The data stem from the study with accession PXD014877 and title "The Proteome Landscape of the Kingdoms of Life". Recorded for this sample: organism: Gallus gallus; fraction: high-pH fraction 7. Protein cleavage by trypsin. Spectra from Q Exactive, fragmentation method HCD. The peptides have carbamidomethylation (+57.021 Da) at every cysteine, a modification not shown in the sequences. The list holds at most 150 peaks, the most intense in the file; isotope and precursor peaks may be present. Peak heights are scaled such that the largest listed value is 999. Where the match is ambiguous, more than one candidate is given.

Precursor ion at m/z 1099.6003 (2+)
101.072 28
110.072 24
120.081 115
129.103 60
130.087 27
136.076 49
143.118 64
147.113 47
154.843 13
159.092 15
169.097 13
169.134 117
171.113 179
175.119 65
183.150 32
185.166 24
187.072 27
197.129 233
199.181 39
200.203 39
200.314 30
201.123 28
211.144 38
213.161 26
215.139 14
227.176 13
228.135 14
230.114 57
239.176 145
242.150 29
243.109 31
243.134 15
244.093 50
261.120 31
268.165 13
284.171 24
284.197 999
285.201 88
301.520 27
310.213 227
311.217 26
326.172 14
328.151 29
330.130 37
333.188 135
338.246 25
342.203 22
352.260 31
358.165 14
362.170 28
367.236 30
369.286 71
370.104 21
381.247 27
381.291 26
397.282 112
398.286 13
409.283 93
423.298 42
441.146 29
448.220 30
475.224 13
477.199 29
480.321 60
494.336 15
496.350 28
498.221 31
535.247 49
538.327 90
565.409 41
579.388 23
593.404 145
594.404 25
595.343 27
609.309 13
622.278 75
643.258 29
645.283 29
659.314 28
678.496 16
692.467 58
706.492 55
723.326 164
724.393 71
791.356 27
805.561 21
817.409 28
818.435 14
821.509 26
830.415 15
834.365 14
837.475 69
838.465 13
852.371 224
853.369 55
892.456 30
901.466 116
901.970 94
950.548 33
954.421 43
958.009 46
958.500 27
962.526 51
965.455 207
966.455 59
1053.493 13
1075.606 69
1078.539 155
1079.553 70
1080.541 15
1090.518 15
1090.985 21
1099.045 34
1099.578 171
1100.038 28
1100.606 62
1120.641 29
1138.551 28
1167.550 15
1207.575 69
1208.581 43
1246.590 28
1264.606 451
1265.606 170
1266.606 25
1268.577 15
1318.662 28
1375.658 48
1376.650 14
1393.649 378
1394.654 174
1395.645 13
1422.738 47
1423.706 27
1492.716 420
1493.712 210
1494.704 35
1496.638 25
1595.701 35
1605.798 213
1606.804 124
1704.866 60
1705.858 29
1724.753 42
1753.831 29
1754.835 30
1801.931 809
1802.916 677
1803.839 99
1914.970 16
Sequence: GLLLPVIVEGELLETSSDSAR [confident]
Error: +0.8 ppm; Share of listed intensity explained: 68%; Bond coverage: 18 of 20; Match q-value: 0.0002; Neutral mass: 2197.186 Da; Order not fixed by the main ion series: G1-L2, S19-A20
Fragment ions: 284.197 = b3, 1801.931 = y17, 1264.606 = y12, 1492.716 = y14, 1393.649 = y13, 197.129 = int. PV, 310.213 = int. LPV, 852.371 = y8, 1605.798 = y15, 1493.712 = y14 iso1, 965.455 = y9, 171.113 = b2, 1394.654 = y13 iso1, 1265.606 = y12 iso1, 723.326 = y7, 1078.539 = y10, 593.404 = b6, 333.188 = y3, 1606.804 = y15 iso1, 169.134 = int. PV-CO, 901.466 = y17^2, 397.282 = b4, 901.970 = y17^2 iso1, 409.283 = int. PVIV, 538.327 = int. PVIVE, 285.201 = b3 iso1, 622.278 = y6, 369.286 = a4, 1207.575 = y11, 175.119 = y1, 143.118 = a2, 1704.866 = y16, 966.455 = y9 iso1, 706.492 = b7, 853.369 = y8 iso1, 535.247 = y5, 958.009 = y18^2, 1208.581 = y11 iso1, 423.298 = int. LLPV, 565.409 = a6, 199.181 = int. LL-CO, 211.144 = int. LP, 1494.704 = y14 iso2, 183.150 = int. LP-CO, 892.456 = y17-H2O^2, 448.220 = y4, 1705.858 = y16 iso1, 1246.590 = y12-H2O, 595.343 = int. PVIVEG, 187.072 = int. EG, 311.217 = int. LPV iso1, 213.161 = int. VI, 594.404 = b6 iso1, 1266.606 = y12 iso2, 185.166 = int. VI-CO, 342.203 = int. IVE, 805.561 = b8, 678.496 = a7, 494.336 = b5, 243.134 = int. EL, 834.365 = y8-H2O, 215.139 = int. EL-CO, 398.286 = b4 iso1, 227.176 = int. LL, 1395.645 = y13 iso2